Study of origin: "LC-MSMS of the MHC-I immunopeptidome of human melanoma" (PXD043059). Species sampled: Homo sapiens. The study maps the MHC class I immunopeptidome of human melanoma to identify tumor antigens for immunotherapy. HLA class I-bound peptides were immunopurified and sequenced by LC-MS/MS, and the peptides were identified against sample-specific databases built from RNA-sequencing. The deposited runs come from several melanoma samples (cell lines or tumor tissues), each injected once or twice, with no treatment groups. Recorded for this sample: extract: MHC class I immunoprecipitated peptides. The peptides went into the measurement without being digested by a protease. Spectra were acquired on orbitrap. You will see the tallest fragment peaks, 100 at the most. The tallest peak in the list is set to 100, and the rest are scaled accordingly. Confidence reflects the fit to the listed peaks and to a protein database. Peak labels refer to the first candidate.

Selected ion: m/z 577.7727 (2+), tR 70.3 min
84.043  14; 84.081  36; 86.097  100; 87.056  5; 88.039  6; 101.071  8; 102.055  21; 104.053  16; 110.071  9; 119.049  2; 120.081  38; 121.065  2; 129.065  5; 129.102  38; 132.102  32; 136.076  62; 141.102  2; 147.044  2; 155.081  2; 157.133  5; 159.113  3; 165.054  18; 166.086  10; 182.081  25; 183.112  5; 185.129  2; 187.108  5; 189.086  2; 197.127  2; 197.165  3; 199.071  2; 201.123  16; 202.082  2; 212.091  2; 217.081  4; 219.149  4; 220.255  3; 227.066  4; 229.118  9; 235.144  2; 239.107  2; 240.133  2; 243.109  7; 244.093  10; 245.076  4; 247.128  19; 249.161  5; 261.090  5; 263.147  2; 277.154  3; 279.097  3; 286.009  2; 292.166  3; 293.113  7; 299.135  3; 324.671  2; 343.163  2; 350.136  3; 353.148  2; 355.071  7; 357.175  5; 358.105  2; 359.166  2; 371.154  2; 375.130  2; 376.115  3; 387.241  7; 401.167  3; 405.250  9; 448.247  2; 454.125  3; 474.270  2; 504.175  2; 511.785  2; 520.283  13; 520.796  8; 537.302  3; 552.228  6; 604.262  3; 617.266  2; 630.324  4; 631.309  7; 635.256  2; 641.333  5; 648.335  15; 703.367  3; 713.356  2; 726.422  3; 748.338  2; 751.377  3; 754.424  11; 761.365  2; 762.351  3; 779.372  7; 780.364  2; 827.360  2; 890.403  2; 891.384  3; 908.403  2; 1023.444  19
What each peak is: K-NH3 immonium at 84.081; L/I immonium at 86.097; D immonium at 88.039; Q immonium at 101.071; E immonium at 102.055; M immonium at 104.053; y1 at 132.102; Y immonium at 136.076; int. ED-CO at 217.081; int. ED-H2O at 227.066; y2-H2O at 229.118; int. DQ at 244.093; int. ED at 245.076; y2 at 247.128; int. YL-CO at 249.161; int. ME at 261.090; int. YL at 277.154; b2 at 292.166; b5(2+) at 324.671; int. LDQ at 357.175; int. MED-H2O at 358.105; int. MED at 376.115; b3-H2O at 387.241; b3 at 405.250; int. DQME at 504.175; y5-H2O at 617.266; b5-H2O at 630.324; b5-NH3 at 631.309; b5 at 648.335; a6 at 751.377; b6-H2O at 761.365; b6-NH3 at 762.351; b6 at 779.372; b7-H2O at 890.403; b7-NH3 at 891.384; b8 at 1023.444
Potential peptides:
1) KYLDQMEDL, 0.99
Mods: none | Molecular formula: C50H79N11O18S | Error: -1.5 ppm | Share of listed intensity explained: 56% | Protein: ATPase GET3 (GET3, O43681) | Location: 301-309 | Neutral mass: 1153.531 Da | Order taken from the database: K1-Y2, D4-Q5